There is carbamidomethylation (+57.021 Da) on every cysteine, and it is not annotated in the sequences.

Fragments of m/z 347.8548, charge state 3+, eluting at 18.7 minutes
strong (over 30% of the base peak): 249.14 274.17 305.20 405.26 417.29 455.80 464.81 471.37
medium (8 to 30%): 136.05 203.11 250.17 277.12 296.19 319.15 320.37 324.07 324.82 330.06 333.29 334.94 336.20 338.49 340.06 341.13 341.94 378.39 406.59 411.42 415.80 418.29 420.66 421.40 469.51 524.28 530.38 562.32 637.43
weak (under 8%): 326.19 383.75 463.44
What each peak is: 464.81 (y8 2+), 405.26 (y3), 274.17 (y2), 524.28 (b5), 637.43 (b6), 319.15 (b6 2+)
Top candidate: IDHTGIMVR
Probability correct: 0.99
Monoisotopic mass: 1040.5437 Da; Precursor mass error: -1.1 ppm; Matched intensity: 29%; Bond coverage: 4 of 8; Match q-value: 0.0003; Organism: Bacillus subtilis; Neutral mass: 1040.543 Da; Order taken from the database: D2-G5, V8-R9

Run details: Sampled organism(s): Bacillus subtilis subsp. subtilis str. 168. Recorded for this sample: strain: 168 trp+; material: cells (intracellular proteins); extract: Arg-C digest; method: LTQ Orbitrap Elite, CID. Ion dissociation was performed by CID. Fragment masses are of low resolution, good to about 0.5 m/z.